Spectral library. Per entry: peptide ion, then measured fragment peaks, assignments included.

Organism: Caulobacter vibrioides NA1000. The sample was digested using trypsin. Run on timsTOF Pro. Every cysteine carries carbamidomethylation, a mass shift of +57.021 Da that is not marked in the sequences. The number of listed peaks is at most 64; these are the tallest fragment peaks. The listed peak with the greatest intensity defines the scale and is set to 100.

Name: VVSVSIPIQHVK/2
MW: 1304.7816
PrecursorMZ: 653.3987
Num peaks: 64
199.135 4
209.145 3
211.145 3 int. IP
257.132 3
268.163 21 b3-H2O
282.178 3
286.174 18 b3
311.175 2
339.205 7 int. PIQ
339.238 7
340.236 4
345.213 3
355.196 3
365.197 4
367.235 12 b4-H2O
369.218 3
370.213 3
381.250 11
383.238 11 y3
389.194 3
409.251 3 y7-NH3^2
411.734 3
426.277 3
450.268 10
454.268 5 b5-H2O
455.262 6
468.286 6
476.268 8
486.274 3
486.295 5
493.290 6 y4-H2O
506.273 3
549.345 4
553.299 3
563.853 3
567.354 6 b6-H2O
575.325 17 int. PIQHV
599.847 3
624.384 6 y5
635.374 3
636.360 3
644.410 3
721.437 100 y6
721.468 2
722.420 7
723.480 3
772.438 3
777.446 3
819.520 4
822.469 3
834.511 4
834.515 3 y7
835.534 8
844.466 4
858.508 2
905.420 4
921.550 30 y8
942.523 6
961.554 4
1021.651 3
1107.599 5
1107.661 14 y10
1108.649 19
1206.718 3 y11
Confidence: 99%

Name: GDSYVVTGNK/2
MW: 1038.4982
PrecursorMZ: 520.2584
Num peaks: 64
201.105 9
208.108 13
223.103 7
251.104 6
253.156 6
275.143 8
275.172 8
291.096 6
318.172 10 y3
325.657 6
334.614 7
341.148 5
349.025 6
350.159 5
352.638 6
359.249 6
363.210 12
370.690 6
377.148 46
378.129 6
398.150 5
401.179 6
405.141 21 b4-H2O
405.157 6
412.180 12
417.171 9
419.226 44 y4
421.074 7
421.214 6
440.215 5
448.687 6
454.154 8
458.308 28
466.695 6
467.732 6
471.607 7
476.212 5
486.205 6
493.200 5
494.228 11
497.711 6
498.209 7
500.237 5
502.431 7
502.740 7
503.207 28
506.720 14
512.205 11
512.712 11
518.294 87 y5
555.121 6
555.327 18
564.267 5
578.247 5
594.331 6
603.270 5 b6-H2O
617.361 100 y6
635.309 7
651.273 6
737.211 10
780.422 29 y7
850.448 7
867.459 28 y8
1042.427 63
Confidence: 99%

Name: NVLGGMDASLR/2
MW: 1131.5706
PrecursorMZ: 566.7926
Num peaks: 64
268.169 3
274.101 4 int. DAS
299.136 2
310.180 2 b3-NH3
327.199 3 b3
328.167 7
337.182 2
346.675 5 y6^2
356.227 2 a4
366.210 2 b4-H2O
372.097 4
384.223 2 b4
390.665 3
390.765 3
399.259 2
402.245 3
403.685 3
408.149 4
428.211 2
430.209 2
440.224 3
441.245 2 b5
446.271 4 y4
475.207 3
481.236 3
481.291 2
492.229 2
495.745 3
500.279 2
511.269 6
514.762 6
516.312 2
523.718 3
528.727 3
536.195 3
546.248 3
558.238 3
559.273 4
561.301 11 y5
568.770 3
576.288 3
609.275 2
629.300 2
672.308 4
672.990 4
692.342 5 y6
693.336 3
693.819 2
749.361 30 y7
751.354 5
777.386 3
806.347 6
806.383 96 y8
809.387 7
816.363 4
861.485 2
919.466 100 y9
920.431 3
929.432 2
957.529 2
969.463 2
970.450 2
998.456 2
1028.523 7
Confidence: 99%

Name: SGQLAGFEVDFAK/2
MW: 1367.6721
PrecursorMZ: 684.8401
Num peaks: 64
270.182 15
270.210 6
273.117 14 b3
285.165 8
327.203 9
329.173 5
342.190 5
344.153 8
353.223 5
355.271 7
358.207 10 a4
359.242 4
365.221 9 y3
369.180 5 b4-NH3
383.266 6
385.225 6
386.203 27 b4
397.175 6
412.217 8
422.204 9
430.250 6
433.209 6 int. GFEV
439.230 14 b5-H2O
440.211 7 b5-NH3
456.244 7
457.242 37 b5
458.307 8
469.243 5
480.248 12 y4
497.232 9 b6-NH3
549.811 5
579.313 23 y5
586.281 4
598.356 10
603.816 6 y11-H2O^2
604.303 9 y11-NH3^2
610.327 9
610.352 4
627.349 18
642.274 4
645.413 13
708.354 34 y6
717.392 6
741.429 5
741.458 94
742.491 6
766.334 7
837.380 4
855.418 21 y7
870.506 21
912.446 100 y8
983.481 98 y9
985.519 11
985.551 13
986.464 6 b10-H2O
986.551 18
1080.610 6
1096.564 39 y10
1097.630 21
1110.570 6
1349.788 9
1350.652 17
1352.665 14
1369.705 40
Confidence: 99%